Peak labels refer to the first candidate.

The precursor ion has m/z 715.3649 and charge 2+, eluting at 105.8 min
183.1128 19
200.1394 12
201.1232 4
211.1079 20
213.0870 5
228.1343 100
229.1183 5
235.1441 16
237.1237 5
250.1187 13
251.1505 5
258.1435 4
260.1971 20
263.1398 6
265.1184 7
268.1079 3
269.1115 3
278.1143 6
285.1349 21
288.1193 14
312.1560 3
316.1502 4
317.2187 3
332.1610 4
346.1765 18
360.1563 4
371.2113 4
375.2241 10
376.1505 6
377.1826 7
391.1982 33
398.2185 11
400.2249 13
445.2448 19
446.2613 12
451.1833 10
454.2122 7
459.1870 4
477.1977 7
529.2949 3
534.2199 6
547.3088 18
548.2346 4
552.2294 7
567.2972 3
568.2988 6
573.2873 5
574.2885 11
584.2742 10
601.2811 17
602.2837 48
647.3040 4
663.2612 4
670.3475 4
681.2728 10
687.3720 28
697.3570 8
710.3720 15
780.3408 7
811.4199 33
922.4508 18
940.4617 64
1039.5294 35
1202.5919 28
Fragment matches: {"y2 +IK": 260.1971, "y3 +D": 375.2241, "y4 +A": 446.2613, "y5 +T": 547.3088, "y6 +Y": 710.3720, "y7 +T": 811.4199, "y8 +E": 940.4617, "y9 +V": 1039.5294, "y10 +Y": 1202.5919, "b2 +LN": 228.1343, "b3 +Y": 391.1982, "y5-H2O": 529.2949, "y8-H2O": 922.4508, "b2-NH3": 211.1079, "b5-NH3": 602.2837, "a2": 200.1394, "internal VE-CO": 201.1232, "internal VE": 229.1183, "internal YV-CO": 235.1441, "internal TY-CO": 237.1237, "internal NY-CO": 250.1187, "internal YV": 263.1398, "internal TY": 265.1184, "internal NY": 278.1143, "internal TAD": 288.1193, "internal NYV": 377.1826, "internal YTAD": 451.1833}
Proposed sequence: LNYVETYTADIK
Certainty: 99%
Modifications: none; Calculated monoisotopic mass: 1428.7137 Da; Intensity explained: 65%; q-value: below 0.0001; From protein: magnesium chelatase (CT1955, H2VFJ5); Order taken from the database: L1-N2, I11-K12

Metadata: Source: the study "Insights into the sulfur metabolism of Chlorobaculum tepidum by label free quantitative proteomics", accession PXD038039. The sample analysed here came from Chlorobaculum tepidum TLS. Sample conditions: material: whole cell lysate; time: 40 hours post incubation. enzyme=trypsin. Precursor fragmentation: HCD.